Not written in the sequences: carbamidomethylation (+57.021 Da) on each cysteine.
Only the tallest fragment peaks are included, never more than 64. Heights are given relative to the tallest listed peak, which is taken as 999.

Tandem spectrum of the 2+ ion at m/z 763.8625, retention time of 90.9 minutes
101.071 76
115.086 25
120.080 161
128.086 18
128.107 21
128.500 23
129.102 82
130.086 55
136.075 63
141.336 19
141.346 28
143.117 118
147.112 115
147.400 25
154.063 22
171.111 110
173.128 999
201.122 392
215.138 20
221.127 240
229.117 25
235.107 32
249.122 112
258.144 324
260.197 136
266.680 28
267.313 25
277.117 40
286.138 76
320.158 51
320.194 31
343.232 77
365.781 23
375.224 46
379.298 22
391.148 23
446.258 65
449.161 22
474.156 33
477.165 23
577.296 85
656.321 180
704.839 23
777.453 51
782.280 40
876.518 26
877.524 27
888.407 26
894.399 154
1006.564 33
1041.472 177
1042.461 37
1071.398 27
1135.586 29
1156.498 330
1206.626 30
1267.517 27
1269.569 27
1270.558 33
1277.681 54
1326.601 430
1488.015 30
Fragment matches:
* 147.112 = y1
* 260.197 = y2
* 375.224 = y3
* 446.258 = y4
* 577.296 = y5
* 894.399 = y8
* 1041.472 = y9
* 1156.498 = y10
* 1269.569 = y11
* 1326.601 = y12
* 201.122 = b2
* 258.144 = b3
* 1267.517 = b12
* 129.102 = y1-H2O
* 130.086 = y1-NH3
* 173.128 = a2
* 143.117 = int(GL-CO)
* 171.111 = int(GL)
* 229.117 = int(LD)
* 249.122 = int(FE-CO)
* 277.117 = int(FE)
* 286.138 = int(GLD)
* 391.148 = int(GMMA)
* 120.080 = immonium F
Proposed peptide: TVGLDFEGMMADIK
Assignment confidence: 99%
Could also be: none
Modifications: none; Formula: C66H107N15O22S2; Error: -3.4 ppm; Intensity explained: 72%; Cleavages seen: 10 of 13; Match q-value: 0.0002; Observed mass: 1525.710 Da; Order taken from the database: T1-V2, E7-M9

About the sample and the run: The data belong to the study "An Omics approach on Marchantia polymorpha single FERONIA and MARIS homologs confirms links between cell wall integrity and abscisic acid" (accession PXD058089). The sample is from Marchantia polymorpha. Experimental condition: run type: fraction series; material: thallus with rhizoids; pooled conditions: Tak-1, Tak-2, Mpfer-1, Mpmri-1; extract: strong cation exchange fractionation; fraction: SCX fraction 6. The digestion used trypsin. The measurements used Q Exactive Plus as the mass spectrometer and HCD for fragmentation.